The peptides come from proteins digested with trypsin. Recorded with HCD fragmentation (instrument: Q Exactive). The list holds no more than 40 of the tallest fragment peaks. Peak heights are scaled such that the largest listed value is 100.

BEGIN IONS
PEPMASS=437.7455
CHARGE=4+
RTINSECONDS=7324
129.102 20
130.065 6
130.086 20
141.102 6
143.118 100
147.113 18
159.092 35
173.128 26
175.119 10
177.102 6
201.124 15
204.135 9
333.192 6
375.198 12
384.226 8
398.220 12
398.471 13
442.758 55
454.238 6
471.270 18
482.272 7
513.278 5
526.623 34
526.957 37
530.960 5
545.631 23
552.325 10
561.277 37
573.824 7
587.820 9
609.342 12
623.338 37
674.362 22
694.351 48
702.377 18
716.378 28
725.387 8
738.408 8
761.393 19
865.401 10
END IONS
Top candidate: none found